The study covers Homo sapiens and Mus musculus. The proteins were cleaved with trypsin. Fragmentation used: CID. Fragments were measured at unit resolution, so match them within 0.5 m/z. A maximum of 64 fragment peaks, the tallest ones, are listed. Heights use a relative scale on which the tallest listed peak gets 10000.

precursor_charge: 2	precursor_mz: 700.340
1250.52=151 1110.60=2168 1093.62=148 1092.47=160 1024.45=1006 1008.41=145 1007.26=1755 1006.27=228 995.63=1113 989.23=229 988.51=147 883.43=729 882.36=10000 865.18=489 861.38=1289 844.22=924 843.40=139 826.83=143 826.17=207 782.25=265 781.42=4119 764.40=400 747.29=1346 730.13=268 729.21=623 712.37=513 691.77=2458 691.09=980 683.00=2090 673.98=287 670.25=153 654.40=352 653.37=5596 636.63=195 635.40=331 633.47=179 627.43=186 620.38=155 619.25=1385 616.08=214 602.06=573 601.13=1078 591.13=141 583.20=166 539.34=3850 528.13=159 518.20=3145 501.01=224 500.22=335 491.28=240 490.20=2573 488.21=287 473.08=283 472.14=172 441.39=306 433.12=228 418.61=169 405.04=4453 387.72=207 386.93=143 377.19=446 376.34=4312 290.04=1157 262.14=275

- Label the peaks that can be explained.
  y1 +K[TMT6plex] = 376.34, y2 +Y = 539.34, y3 +N = 653.37, y4 +Q = 781.42, y5 +T = 882.36, y6 +I = 995.63, y7 +D = 1110.60, b2 +C[Carbamidomethyl]E = 290.04, b3 +D = 405.04, b4 +I = 518.20, b5 +T = 619.25, b6 +Q = 747.29, b7 +N = 861.38, b8 +Y = 1024.45, y3-H2O = 635.40, y4-NH3 = 764.40, b4-H2O = 500.22, b5-H2O = 601.13, b6-H2O = 729.21, b7-NH3 = 844.22, b8-H2O = 1006.27, b8-NH3 = 1007.26, a2 = 262.14, a4 = 490.20, parent-H2O++ = 691.09, b5 M+1 = 620.38, y3 M+1 = 654.40, b6-H2O M+1 = 730.13, y4 M+1 = 782.25, y5 M+1 = 883.43, b8-NH3 M+1 = 1008.41

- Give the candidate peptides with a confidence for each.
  {"C[Carbamidomethyl]EDITQNYK[TMT6plex]": "99%"}

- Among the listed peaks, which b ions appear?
  b2, b3, b4, b5, b6, b7 and b8.